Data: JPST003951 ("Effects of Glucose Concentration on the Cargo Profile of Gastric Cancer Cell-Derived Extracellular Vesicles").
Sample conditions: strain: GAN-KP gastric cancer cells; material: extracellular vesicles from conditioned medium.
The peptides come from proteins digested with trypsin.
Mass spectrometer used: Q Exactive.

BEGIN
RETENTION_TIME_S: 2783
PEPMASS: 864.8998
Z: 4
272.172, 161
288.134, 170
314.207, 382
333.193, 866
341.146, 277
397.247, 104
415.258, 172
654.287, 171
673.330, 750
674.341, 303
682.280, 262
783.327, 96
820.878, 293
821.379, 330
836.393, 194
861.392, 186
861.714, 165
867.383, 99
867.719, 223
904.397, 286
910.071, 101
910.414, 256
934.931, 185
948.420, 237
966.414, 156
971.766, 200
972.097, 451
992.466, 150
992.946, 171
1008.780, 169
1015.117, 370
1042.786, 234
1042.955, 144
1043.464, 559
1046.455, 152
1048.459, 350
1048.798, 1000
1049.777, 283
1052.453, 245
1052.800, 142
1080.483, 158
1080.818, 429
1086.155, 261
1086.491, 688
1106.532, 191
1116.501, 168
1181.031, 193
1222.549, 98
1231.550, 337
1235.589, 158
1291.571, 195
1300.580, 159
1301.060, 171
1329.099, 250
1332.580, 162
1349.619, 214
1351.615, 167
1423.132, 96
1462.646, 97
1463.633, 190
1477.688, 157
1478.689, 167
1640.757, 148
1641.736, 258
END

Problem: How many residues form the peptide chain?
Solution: It has 30 residues.

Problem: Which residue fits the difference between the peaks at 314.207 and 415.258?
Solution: Gap: 101.051 | Match: threonine (T) | Residue mass: 101.048

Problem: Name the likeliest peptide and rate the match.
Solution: {"SLLTEADAGHTEFTDEVYQNENRYPGGEWK": "99%"}

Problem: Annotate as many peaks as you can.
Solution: 1048.80 y27+++ isotope; 333.19 y2; 673.33 y6; 1086.49 y28+++ isotope; 972.10 y25+++ isotope; 314.21 b3; 1048.46 y27+++; 1231.55 y20++; 821.38 y20+++; 820.88 y13++; 341.15 internal-PGGE; 1086.16 y28+++; 1349.62 y11; 971.77 y25+++; 1291.57 y21-NH3++; 836.39 y7; 1181.03 y19++; 1106.53 y9; 861.39 y14-H2O++; 934.93 y15++; 415.26 b4; 1116.50 y18++; 1478.69 y12 isotope; 1332.58 y11-NH3; 1235.59 y10; 1477.69 y12; 1640.76 y13; 1042.96 y17++; 397.25 b4-H2O; 1222.55 y20-H2O++

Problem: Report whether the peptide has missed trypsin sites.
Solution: 1 skipped, after R23.

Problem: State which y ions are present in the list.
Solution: y2, y6, y7, y9, y10, y11, y12, y13, y15, y17, y18, y19, y20, y25, y27 and y28.